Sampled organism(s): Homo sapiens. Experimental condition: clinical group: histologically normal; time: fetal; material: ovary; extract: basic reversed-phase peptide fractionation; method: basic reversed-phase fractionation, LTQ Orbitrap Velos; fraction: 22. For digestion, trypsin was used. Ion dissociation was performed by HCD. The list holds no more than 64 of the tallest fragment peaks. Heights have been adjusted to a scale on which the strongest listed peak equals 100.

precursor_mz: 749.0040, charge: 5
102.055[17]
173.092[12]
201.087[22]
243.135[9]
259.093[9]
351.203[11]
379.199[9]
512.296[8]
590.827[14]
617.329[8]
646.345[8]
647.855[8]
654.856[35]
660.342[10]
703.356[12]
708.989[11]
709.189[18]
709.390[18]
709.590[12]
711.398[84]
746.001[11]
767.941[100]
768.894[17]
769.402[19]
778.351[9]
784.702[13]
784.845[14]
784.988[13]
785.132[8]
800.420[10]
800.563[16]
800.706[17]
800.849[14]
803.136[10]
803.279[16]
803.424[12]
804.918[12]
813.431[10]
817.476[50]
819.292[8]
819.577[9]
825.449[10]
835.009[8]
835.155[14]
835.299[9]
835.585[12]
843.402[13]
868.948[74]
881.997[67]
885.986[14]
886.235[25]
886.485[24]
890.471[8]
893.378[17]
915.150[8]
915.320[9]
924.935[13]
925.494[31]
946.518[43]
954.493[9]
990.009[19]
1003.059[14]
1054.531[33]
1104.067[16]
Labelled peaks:
- immonium E, 102.055
- a(2)+, 173.092
- b(2)+, 201.087
- internal-LE, 243.135
- internal-EE, 259.093
- y(13)+++, 512.296
- y(10)++, 590.827
- b(17)+++, 617.329
- y(11)-NH3++, 646.345
- y(11)++, 654.856
- b(18)+++, 660.342
- b(19)+++, 703.356
- y(31)^5, 708.989
- y(31)^5 13C, 709.189
- y(31)^5 13C2, 709.390
- y(31)^5 13C3, 709.590
- y(12)++, 711.398
- y(13)++, 767.941
- b(15)++, 804.918
- y(14)++, 817.476
- b(16)++, 868.948
- y(15)++, 881.997
- b(17)++, 925.494
- y(16)++, 946.518
- b(18)++, 990.009
- y(17)++, 1003.059
- b(19)++, 1054.531
- b(20)++, 1104.067
First choice: AEPDVKKLEDQLQGGQLEEVILQAEHELNLARK, 0.90
Modifications: none
Monoisotopic mass: 3739.9745 Da
Explained intensity: 63%
From protein: NADH dehydrogenase [ubiquinone] 1 alpha subcomplex subunit 5 (NDUFA5, Q16718)
Protein positions: 61-93
Precursor neutral mass: 3739.984 Da